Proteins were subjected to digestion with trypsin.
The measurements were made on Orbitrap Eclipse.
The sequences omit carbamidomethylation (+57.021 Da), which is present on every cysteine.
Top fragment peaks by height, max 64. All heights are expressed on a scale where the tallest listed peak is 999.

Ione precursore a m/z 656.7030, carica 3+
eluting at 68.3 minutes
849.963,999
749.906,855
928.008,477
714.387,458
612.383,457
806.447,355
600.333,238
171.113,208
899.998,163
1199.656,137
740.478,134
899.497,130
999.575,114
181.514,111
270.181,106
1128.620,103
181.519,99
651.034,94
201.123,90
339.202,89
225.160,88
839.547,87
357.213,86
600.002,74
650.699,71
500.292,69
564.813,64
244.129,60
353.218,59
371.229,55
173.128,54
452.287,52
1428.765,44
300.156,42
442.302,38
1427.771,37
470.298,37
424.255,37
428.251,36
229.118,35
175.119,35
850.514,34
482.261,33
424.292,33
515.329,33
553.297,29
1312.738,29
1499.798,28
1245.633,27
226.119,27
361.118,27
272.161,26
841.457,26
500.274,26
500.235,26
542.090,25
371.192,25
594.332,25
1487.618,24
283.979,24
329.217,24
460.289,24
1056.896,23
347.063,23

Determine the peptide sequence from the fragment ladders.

Given a precursor m/z of 656.7030 and a charge of 3+, the neutral mass equals 1967.087 Da.

With water plus a proton (19.018) as the starting point, the y ladder from the C-terminus reads:
y1 175.119: +156.101 = R
y? 515.329: +340.210 = a stretch of undetermined residues
y? 612.383: +97.054 = P
y? 740.478: +128.095 = K
y? 839.547: +99.069 = V
y? 999.575: +160.028 = C(+57.02)
y? 1128.620: +129.045 = E
y? 1199.656: +71.036 = A
y? 1312.738: +113.082 = L/I
y? 1427.771: +115.033 = D
Between the last y ion and the whole peptide (MH+): 540.32 = a stretch of undetermined residues

Reading the b ions from the N-terminus, with a proton (1.007) as the start:
b2 171.113: +170.106 = a gap that may be A + V, or G + L/I (this step gives no order)
b3 270.181: +99.068 = V
b4 357.213: +87.032 = S
b5 470.298: +113.085 = L/I

Given the precursor mass, the b ion at 470.298 and the y ion at 1427.771 break bonds that are 71.03 apart: A

From these steps alone: (170.106 Da)VSLADLAECVKP(340.210 Da)R. L is written for L/I.

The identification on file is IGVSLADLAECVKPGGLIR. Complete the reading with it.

170.106 Da is IG, whose residues add up to 170.106.
340.210 Da is GGLI, whose residues add up to 340.211.
The peptide's calculated mass is 1967.087 Da.

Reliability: firm
Annotated peaks:
175.119: y1
515.329: y5
612.383: y6
740.478: y7
839.547: y8
999.575: y9
500.292: y9++
1128.620: y10
564.813: y10++
1199.656: y11
600.333: y11++
1312.738: y12
1427.771: y13
714.387: y13++
749.906: y14++
806.447: y15++
849.963: y16++
899.497: y17++
600.002: y17+++
928.008: y18++
171.113: b2
270.181: b3
357.213: b4
470.298: b5
841.457: y16-NH3++
339.202: b4-H2O
452.287: b5-H2O
329.217: a4
442.302: a5
650.699: p-H2O+++
651.034: p-NH3+++
173.128: SL-CO internal
201.123: SL internal
226.119: GVS-H2O internal
229.118: DL internal
244.129: GVS internal
272.161: SLA internal
300.156: LAD internal
361.118: AEC internal
371.192: ADLA internal
371.229: VSLA internal
899.998: y17++ isotope
1428.765: y13 isotope